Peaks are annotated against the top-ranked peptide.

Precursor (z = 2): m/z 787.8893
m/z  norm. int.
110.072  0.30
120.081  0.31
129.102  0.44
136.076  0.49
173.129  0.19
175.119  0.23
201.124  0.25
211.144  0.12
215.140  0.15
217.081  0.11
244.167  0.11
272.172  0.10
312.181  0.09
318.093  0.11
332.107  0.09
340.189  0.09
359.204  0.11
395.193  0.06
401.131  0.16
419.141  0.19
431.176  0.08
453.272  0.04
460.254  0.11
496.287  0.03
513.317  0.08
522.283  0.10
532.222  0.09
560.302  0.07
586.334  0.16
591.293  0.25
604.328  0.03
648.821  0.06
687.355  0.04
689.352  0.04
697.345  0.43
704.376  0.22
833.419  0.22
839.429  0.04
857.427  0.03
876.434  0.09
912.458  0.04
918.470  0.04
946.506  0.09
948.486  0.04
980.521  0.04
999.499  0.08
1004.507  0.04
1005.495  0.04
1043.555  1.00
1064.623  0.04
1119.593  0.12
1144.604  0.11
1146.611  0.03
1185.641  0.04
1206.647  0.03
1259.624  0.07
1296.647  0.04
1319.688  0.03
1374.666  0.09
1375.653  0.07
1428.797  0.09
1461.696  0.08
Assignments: 175.119 [y1 +R], 272.172 [y2 +P], 359.204 [y3 +S], 460.254 [y4 +T], 591.293 [y5 +M], 704.376 [y6 +I], 833.419 [y7 +E], 946.506 [y8 +L], 1043.555 [y9 +P], 522.283 [y9++], 1144.604 [y10 +T], 1259.624 [y11 +D], 1374.666 [y12 +D], 1461.696 [y13 +S], 201.124 [b2 +IS], 431.176 [b4 +DD], 532.222 [b5 +T], 687.355 [y6-NH3], 173.129 [a2], 211.144 [internal-PL], 217.081 [internal-DT], 318.093 [internal-SDD], 332.107 [internal-DDT], 340.189 [internal-PLE], 419.141 [internal-SDDT], 453.272 [internal-PLEI]
Proposed peptide: ISDDTPLEIMTSPR - high
Formula: C66H111N17O25S | Backbone bonds with an ion: 13 of 13 | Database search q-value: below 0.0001 | From protein: BCAS3 microtubule associated cell migration factor (Bcas3, Q8CCN5) | Taxon: Mus musculus | Order taken from the database: none

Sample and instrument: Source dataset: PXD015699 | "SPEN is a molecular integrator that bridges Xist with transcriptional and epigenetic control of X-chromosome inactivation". Material from Mus musculus was analysed. The sample: material: nuclear extract; extract: GFP-trap immunoprecipitate. Enzymatic digestion was performed using trypsin. The instrument in this experiment was Q Exactive HF-X; ions were fragmented by HCD.